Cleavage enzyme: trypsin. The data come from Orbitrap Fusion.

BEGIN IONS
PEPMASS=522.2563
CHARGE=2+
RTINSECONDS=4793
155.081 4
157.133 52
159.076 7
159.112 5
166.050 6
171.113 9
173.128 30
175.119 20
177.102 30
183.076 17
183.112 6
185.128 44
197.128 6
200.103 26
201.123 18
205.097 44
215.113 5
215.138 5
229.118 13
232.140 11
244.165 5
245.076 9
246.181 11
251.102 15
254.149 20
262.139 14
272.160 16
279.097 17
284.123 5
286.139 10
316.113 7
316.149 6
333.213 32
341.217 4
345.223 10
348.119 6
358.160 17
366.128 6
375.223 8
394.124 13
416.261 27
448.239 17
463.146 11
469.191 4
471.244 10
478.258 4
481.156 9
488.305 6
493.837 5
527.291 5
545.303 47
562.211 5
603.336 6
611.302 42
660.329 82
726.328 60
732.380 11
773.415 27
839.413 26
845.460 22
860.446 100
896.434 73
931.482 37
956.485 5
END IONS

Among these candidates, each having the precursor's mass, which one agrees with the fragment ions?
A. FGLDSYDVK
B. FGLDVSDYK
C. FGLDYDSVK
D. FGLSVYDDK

Choose C, FGLDYDSVK.

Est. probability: 99%
Labelled peaks:
246.181: y2 +VK
333.213: y3 +S
448.239: y4 +D
611.302: y5 +Y
726.328: y6 +D
839.413: y7 +L
896.434: y8 +G
205.097: b2 +FG
177.102: a2
286.139: GLD internal
348.119: YDS-H2O internal
366.128: YDS internal
394.124: DYD internal
481.156: DYDS internal
Another precursor seems to contribute: LASLDEALGR/2 at m/z 522.79, with y1 175.119, b2 185.128, y2 232.140, b3 272.160, y3 345.223, y4 416.261, y5 545.303, y6 660.329, y7 773.415, y8 860.446, y9 931.482